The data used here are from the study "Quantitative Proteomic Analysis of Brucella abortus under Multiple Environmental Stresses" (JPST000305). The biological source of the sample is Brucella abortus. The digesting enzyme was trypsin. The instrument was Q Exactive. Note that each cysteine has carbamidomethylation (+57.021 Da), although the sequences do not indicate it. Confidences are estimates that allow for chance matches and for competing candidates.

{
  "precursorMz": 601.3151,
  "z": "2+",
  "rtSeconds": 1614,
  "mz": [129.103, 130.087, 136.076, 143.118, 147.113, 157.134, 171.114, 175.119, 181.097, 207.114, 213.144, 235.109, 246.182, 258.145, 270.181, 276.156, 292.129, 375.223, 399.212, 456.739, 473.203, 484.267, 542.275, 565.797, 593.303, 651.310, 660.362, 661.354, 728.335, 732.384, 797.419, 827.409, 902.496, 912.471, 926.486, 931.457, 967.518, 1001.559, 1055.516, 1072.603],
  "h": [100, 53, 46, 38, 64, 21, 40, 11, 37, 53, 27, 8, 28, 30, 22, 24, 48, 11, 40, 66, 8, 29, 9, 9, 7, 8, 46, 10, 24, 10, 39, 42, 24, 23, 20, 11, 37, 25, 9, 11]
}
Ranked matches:
1. AYGLHGEVVEK, probability 99%
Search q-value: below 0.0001; Protein's organism: Brucella abortus; Order not shown by the fragments: G6-E7
Annotation: {"147.113": "y1", "276.156": "y2", "375.223": "y3", "660.362": "y6", "797.419": "y7", "399.212": "y7 2+", "967.518": "y9", "484.267": "y9 2+", "565.797": "y10 2+", "235.109": "b2", "292.129": "b3", "542.275": "b5", "728.335": "b7", "827.409": "b8", "926.486": "b9", "1055.516": "b10", "129.103": "y1-H2O", "130.087": "y1-NH3", "258.145": "y2-H2O", "207.114": "a2", "143.118": "internal GL-CO", "171.114": "internal GL", "136.076": "immonium Y"}